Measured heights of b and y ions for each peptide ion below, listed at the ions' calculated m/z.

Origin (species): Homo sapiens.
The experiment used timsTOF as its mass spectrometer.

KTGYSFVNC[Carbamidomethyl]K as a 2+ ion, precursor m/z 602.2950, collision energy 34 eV
421.19 74 y3
450.23 46 b4
520.25 65 y4
537.27 57 b5
667.32 53 y5
684.34 41 b6
754.36 100 y6
783.40 25 b7
897.45 28 b8
917.42 28 y7
974.44 48 y8
1057.48 12 b9
1075.49 22 y9

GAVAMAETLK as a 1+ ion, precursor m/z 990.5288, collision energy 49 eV
228.13 76 b3
361.24 72 y3
430.21 72 b5
490.29 37 y4
501.25 39 b6
561.32 100 y5
630.29 44 b7
692.36 9 y6
731.34 47 b8
844.42 51 b9

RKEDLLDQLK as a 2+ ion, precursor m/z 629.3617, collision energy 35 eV
285.20 49 b2
388.26 100 y3
503.28 73 y4
529.27 52 b4
642.36 66 b5
729.45 8 y6
755.44 67 b6
870.47 78 b7
998.53 65 b8
1111.61 93 b9

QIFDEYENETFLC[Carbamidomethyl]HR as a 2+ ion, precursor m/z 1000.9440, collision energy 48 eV
472.21 67 y3
504.25 53 b4
585.29 100 y4
732.36 68 y5
796.35 59 b6
833.41 92 y6
962.45 54 y7
1076.49 58 y8
1205.54 12 y9
1368.60 67 y10

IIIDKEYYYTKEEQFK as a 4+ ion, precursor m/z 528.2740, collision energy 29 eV
294.18 58 y2
422.24 27 y3
536.77 67 y8++
551.28 39 y4
583.38 51 b5
680.33 78 y5
764.35 72 y11++
780.40 49 b12++
808.42 18 y6
828.40 90 y12++
875.49 66 b7
885.91 100 y13++
909.47 44 y7
942.46 44 y14++
1072.53 45 y8
1235.59 20 y9

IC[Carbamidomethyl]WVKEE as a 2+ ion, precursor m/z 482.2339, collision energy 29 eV
274.12 25 b2
277.10 40 y2
405.20 83 y3
460.20 34 b3
504.27 46 y4
559.27 31 b4
687.36 27 b5
690.35 100 y5
816.41 32 b6
850.38 72 y6

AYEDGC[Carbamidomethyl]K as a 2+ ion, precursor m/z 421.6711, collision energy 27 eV
307.14 57 y2
364.15 27 b3
364.16 64 y3
479.18 23 b4
479.19 18 y4
608.23 100 y5
771.30 24 y6

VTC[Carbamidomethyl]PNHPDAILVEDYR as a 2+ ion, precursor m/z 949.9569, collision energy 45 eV
338.18 56 y2
582.25 26 y4
681.32 75 y5
709.31 71 b6
794.40 100 y6
907.49 49 y7
1093.55 10 y9
1105.51 21 b10
1190.61 84 y10
1538.76 32 y13

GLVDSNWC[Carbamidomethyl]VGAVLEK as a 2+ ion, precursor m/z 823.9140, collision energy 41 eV
385.21 100 b4
389.24 78 y3
472.24 22 b5
488.31 83 y4
616.37 39 y6
875.47 47 y8
1175.59 41 y10
1377.65 17 y12

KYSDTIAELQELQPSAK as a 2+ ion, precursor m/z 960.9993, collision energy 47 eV
305.18 63 y3
379.20 45 b3
402.23 100 y4
530.29 64 y5
595.27 53 b5
772.42 74 y7
779.39 65 b7
900.48 48 y8
908.44 49 b8
1013.56 10 y9
1021.52 48 b9
1149.58 51 b10
1278.62 21 b11
1326.73 44 y12
1519.76 44 b13

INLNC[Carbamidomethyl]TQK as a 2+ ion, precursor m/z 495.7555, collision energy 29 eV
275.17 40 y2
341.22 42 b3
376.22 39 y3
536.25 51 y4
650.29 66 y5
763.38 100 y6
844.40 31 b7
877.42 16 y7

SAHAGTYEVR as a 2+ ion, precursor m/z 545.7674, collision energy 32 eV
274.19 7 y2
296.14 8 b3
367.17 10 b4
424.19 10 b5
525.24 6 b6
566.29 8 y4
667.34 4 y5
688.30 5 b7
724.36 4 y6
795.40 100 y7
817.35 4 b8
916.42 3 b9
932.46 6 y8

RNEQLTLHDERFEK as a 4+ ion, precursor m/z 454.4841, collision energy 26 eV
271.15 40 b2
400.19 100 b3
480.73 51 y7++
528.25 66 b4
537.27 54 y8++
554.28 20 b9++
587.80 66 y9++
641.34 29 b5
708.37 36 y5
742.38 34 b6
823.39 68 y6
855.47 26 b7
960.45 14 y7